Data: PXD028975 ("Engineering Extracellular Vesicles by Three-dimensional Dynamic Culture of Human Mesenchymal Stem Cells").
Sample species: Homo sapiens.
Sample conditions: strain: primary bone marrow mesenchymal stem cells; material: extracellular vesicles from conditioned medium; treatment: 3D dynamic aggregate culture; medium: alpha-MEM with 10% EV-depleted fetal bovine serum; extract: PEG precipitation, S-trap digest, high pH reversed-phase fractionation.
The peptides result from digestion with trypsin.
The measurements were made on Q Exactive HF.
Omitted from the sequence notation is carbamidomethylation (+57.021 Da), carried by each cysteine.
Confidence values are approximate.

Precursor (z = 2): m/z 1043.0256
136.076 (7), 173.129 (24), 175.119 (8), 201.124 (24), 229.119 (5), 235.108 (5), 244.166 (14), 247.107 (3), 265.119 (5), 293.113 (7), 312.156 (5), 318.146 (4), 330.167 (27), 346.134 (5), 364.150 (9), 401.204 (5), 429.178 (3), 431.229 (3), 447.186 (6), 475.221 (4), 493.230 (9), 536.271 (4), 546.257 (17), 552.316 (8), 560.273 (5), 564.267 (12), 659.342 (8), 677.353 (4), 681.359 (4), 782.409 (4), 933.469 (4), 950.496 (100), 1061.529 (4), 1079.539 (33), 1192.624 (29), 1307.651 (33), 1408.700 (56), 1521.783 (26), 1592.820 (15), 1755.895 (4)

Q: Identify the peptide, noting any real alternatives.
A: TVEYALTDLEPATEYTLR (confidence 99%)

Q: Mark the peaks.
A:
* 175.12 = y1
* 552.32 = y4
* 681.36 = y5
* 782.41 = y6
* 950.50 = y8
* 1079.54 = y9
* 1192.62 = y10
* 1307.65 = y11
* 1408.70 = y12
* 1521.78 = y13
* 1592.82 = y14
* 1755.90 = y15
* 201.12 = b2
* 330.17 = b3
* 493.23 = b4
* 564.27 = b5
* 677.35 = b6
* 933.47 = y8-17
* 1061.53 = y9-18
* 312.16 = b3-18
* 475.22 = b4-18
* 546.26 = b5-18
* 659.34 = b6-18
* 173.13 = a2
* 536.27 = a5
* 229.12 = VE internal
* 235.11 = YA internal
* 247.11 = YT-18 internal
* 265.12 = YT internal
* 293.11 = EY internal
* 364.15 = EYA internal
* 401.20 = ALTD internal
* 136.08 = Imm-Y